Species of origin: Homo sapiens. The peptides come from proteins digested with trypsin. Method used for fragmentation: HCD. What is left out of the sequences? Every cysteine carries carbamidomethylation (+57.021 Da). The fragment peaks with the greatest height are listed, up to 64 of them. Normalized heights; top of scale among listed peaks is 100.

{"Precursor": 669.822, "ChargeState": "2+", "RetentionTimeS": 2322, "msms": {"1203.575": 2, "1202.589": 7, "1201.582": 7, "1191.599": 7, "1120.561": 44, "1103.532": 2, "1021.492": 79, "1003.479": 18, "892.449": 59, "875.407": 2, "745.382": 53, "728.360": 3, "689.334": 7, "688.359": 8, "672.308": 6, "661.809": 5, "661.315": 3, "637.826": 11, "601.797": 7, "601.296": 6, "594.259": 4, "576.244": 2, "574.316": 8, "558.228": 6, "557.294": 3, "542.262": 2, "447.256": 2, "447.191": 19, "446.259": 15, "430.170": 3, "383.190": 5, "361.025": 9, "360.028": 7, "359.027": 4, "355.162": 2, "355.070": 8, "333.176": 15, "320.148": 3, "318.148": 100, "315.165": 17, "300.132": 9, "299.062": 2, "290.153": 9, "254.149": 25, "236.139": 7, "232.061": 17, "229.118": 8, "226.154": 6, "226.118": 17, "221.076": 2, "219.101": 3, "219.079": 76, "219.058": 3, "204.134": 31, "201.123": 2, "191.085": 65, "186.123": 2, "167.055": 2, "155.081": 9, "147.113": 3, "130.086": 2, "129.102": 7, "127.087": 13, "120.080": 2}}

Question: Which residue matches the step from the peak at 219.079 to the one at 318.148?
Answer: Subtraction gives 99.069, which matches the residue mass of valine (V) (99.068).

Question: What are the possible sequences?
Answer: M(ox)AVEFGNQLEGK, probability 99%

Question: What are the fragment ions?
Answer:
* 120.080 = Imm-F
* 129.102 = y1-H2O
* 130.086 = y1-NH3
* 147.113 = y1
* 155.081 = b2-CH4SO
* 186.123 = y2-H2O
* 191.085 = a2
* 201.123 = int(VE-CO)
* 204.134 = y2
* 219.079 = b2
* 229.118 = int(VE)
* 254.149 = b3-CH4SO
* 290.153 = a3
* 300.132 = int(GNQ)
* 315.165 = y3-H2O
* 318.148 = b3
* 333.176 = y3
* 383.190 = b4-CH4SO
* 446.259 = y4
* 447.191 = b4
* 557.294 = y5-NH3
* 574.316 = y5
* 576.244 = b5-H2O
* 594.259 = b5
* 637.826 = parent-CH4SO^2
* 688.359 = y6
* 728.360 = y7-NH3
* 745.382 = y7
* 892.449 = y8
* 1003.479 = y9-H2O
* 1021.492 = y9
* 1103.532 = y10-NH3
* 1120.561 = y10
* 1191.599 = y11

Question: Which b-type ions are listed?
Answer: b2, b3, b4 and b5.